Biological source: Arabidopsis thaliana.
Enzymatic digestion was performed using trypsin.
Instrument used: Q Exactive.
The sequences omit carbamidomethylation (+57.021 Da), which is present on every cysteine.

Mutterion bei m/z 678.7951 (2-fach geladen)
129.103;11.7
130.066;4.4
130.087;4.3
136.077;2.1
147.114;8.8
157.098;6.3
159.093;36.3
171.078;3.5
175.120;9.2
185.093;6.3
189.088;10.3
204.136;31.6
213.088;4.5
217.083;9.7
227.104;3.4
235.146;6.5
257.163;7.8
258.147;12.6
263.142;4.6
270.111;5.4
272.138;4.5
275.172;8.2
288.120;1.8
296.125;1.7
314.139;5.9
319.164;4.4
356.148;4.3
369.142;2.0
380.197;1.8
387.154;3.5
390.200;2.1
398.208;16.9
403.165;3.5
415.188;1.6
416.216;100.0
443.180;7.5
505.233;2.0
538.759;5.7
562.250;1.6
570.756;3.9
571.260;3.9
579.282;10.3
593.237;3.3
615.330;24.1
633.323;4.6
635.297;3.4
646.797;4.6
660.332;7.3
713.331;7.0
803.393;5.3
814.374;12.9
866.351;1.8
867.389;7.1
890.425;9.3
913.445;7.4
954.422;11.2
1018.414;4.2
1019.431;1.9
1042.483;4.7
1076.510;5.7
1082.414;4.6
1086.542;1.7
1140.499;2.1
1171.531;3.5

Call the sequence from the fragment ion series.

The precursor at m/z 678.7951 with charge 2+ has a neutral mass of 1355.576 Da.

Start at 19.018 (water plus a proton) and follow the y series from the C-terminus:
y1 147.114: +128.096 = K
y2 275.172: +128.058 = Q
y3 390.200: +115.028 = D
y4 505.233: +115.033 = D
y5 633.323: +128.090 = K
y7 867.389: +234.066 = a gap that may be M(+15.99) + S (this step gives no order)
y8 954.422: +87.033 = S
y9 1140.499: +186.077 = W
From: last y ion; to: whole peptide (MH+); difference: 216.08 = a gap that may be D + T, or E + S (this step gives no order)

b ladder, starting at 1.007 for a proton, read from the N-terminus:
b2 217.083: +216.076 = a gap that may be D + T, or E + S (this step gives no order)
b3 403.165: +186.082 = W
b 1082.414: +679.249 = unidentified residues
From the final b ion to the whole peptide (MH+ minus water): 256.16 = a gap that may be K + Q (this step gives no order)

Putting the steps together: [gap 216.076]WS[gap 234.066]KDDQK. This is not a full sequence.

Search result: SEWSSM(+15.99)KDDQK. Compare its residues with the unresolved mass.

216.076: SE, 216.075 by calculation
234.066: SM(+15.99), 234.067 by calculation
Calculated mass 1355.566 Da; observed 1355.576 Da.

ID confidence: 0.99
Peak identities:
m/z 147.114: y1
m/z 275.172: y2
m/z 390.200: y3
m/z 505.233: y4
m/z 633.323: y5
m/z 867.389: y7
m/z 954.422: y8
m/z 1140.499: y9
m/z 570.756: y9(2+)
m/z 217.083: b2
m/z 403.165: b3
m/z 1082.414: b9
m/z 129.103: y1-18
m/z 130.087: y1-17
m/z 257.163: y2-18
m/z 258.147: y2-17
m/z 803.393: y7-64
m/z 890.425: y8-64
m/z 1076.510: y9-64
m/z 538.759: y9-64(2+)
m/z 562.250: y9-17(2+)
m/z 1018.414: b9-64
m/z 189.088: a2
m/z 646.797: parent-64(2+)
m/z 159.093: immonium W
m/z 571.260: y9(2+)+i